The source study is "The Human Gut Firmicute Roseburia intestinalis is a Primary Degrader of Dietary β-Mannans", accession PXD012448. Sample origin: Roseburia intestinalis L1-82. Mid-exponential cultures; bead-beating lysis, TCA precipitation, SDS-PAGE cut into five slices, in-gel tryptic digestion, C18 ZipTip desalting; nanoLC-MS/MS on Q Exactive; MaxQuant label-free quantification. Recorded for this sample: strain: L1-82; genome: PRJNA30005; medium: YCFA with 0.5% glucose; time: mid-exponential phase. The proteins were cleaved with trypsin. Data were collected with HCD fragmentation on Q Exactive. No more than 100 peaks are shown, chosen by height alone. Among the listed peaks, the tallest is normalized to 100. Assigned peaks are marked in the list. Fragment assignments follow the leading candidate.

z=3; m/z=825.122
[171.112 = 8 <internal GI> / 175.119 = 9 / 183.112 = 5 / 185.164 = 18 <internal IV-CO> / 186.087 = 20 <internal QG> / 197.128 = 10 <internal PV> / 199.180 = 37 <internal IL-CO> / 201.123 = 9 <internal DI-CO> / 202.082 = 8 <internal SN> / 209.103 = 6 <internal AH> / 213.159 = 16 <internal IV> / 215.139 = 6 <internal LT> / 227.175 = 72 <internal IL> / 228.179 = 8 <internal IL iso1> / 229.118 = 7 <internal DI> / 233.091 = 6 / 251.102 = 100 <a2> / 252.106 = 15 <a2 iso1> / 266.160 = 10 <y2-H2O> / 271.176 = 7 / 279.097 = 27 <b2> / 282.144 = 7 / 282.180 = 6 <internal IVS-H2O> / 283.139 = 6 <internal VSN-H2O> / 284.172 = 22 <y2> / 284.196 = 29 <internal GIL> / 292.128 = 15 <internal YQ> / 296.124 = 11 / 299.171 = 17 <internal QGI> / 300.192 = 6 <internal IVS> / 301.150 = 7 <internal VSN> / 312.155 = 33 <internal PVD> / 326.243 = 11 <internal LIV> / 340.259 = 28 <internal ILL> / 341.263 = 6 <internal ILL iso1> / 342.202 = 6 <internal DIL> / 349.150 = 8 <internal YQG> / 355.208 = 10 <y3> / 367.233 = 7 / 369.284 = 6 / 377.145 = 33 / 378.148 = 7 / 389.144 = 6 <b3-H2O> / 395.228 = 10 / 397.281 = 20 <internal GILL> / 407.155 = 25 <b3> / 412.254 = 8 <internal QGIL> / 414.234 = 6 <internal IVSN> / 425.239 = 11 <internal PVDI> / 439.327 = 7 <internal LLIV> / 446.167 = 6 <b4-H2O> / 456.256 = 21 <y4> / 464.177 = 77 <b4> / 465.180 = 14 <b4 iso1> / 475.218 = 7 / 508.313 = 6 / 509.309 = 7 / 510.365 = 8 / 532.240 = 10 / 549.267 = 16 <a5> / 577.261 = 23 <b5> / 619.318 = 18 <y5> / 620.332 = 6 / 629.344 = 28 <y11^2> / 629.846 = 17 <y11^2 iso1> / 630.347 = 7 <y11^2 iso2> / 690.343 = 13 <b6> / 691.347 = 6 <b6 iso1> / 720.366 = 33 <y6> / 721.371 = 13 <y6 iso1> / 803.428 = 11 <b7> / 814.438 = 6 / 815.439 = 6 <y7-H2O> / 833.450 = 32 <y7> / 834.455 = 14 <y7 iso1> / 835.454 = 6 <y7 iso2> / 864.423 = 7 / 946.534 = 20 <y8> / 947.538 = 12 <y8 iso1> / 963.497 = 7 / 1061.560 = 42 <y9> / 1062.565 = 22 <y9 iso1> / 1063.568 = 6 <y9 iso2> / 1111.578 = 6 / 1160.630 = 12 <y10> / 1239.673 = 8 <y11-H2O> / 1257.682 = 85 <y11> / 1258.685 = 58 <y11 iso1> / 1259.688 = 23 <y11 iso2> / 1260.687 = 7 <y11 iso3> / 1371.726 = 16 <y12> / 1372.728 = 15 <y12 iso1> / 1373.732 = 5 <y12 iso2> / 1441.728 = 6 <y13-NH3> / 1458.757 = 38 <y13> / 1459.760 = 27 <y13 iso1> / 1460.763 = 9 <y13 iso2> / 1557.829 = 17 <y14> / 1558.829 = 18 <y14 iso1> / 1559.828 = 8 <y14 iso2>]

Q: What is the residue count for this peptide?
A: Length: 22 residues.

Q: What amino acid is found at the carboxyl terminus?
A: K (lysine).

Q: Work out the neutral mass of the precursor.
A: The m/z less the proton mass (1.00728), all multiplied by 3, is 2472.344 Da.

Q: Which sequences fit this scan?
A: DYQGILLIVSNPVDILTYTAHK (99%)

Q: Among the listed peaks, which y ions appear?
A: y2, y3, y4, y5, y6, y7, y8, y9, y10, y11, y12, y13 and y14.

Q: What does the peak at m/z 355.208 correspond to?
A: Assignment for m/z 355.208: y3, i.e. the last 3 residues (AHK), charge 1+.